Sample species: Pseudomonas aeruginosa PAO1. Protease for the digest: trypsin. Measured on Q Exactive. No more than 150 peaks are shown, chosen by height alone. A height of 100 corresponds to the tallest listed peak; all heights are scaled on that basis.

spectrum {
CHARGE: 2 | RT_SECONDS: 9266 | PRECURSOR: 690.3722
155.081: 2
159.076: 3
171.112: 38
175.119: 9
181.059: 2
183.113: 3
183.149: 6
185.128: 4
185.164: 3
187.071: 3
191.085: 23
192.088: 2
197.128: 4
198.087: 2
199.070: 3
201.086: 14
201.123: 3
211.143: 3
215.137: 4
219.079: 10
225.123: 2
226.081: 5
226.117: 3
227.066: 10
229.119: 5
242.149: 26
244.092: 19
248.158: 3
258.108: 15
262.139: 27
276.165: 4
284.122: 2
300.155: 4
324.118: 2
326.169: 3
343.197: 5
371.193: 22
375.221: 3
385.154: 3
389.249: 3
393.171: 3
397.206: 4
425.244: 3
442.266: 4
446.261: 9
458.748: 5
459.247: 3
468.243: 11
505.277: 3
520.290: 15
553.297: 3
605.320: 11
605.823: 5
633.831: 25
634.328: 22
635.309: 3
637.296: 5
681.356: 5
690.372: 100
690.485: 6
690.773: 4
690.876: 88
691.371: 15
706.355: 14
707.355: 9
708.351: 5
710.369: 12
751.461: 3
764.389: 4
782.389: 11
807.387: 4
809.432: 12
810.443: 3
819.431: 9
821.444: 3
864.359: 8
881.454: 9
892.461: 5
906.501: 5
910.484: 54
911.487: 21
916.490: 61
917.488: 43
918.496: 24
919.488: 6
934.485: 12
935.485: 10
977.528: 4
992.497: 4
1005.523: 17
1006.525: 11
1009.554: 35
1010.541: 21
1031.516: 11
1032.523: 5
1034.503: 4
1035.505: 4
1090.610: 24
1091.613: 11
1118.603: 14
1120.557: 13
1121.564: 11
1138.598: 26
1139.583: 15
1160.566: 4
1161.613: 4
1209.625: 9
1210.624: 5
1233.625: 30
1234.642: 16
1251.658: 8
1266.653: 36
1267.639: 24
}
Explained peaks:
| m/z | ion |
|---|---|
| 262.139 | y2+ +DK |
| 375.221 | y3+ +L |
| 446.261 | y4+ +A |
| 710.369 | y6+ +LE[+21.9819] |
| 809.432 | y7+ +V |
| 910.484 | y8+ +T |
| 1009.554 | y9+ +V |
| 505.277 | y9++ |
| 1138.598 | y10+ +E |
| 1209.625 | y11+ +A |
| 605.320 | y11++ |
| 1266.653 | y12+ +G |
| 633.831 | y12++ |
| 171.112 | b2+ +LG |
| 242.149 | b3+ +A |
| 371.193 | b4+ +E |
| 934.485 | b9+ |
| 1005.523 | b10+ +A |
| 1118.603 | b11+ +L |
| 1233.625 | b12+ +D |
| 553.297 | b6-H2O+ |
| 343.197 | a4+ |
| 977.528 | a10+ |
| 1090.610 | a11+ |
| 690.372 | parent++ |
| 183.113 | int VT-H2O |
| 185.128 | int AL |
| 201.086 | int AE |
| 201.123 | int VT |
| 229.119 | int EV |
| 258.108 | int GAE |
| 300.155 | int AEV |
| 605.823 | y11++ 13C |
| 634.328 | y12++ 13C |
| 690.876 | parent++ 13C |
| 691.371 | parent++ 13C2 |
| 911.487 | y8+ 13C |
| 935.485 | b9+ 13C |
| 1006.525 | b10+ 13C |
| 1091.613 | a11+ 13C |
| 1210.624 | y11+ 13C |
Ranked matches:
1. LGAEVTVLEALDK with a sodium ion in place of a proton (+21.982 Da); the site is not settled - fairly confident, 90%
Source protein: Dihydrolipoyl dehydrogenase (lpdG, Q9I3D1)
Residues: 203-215
Neutral mass: 1378.730 Da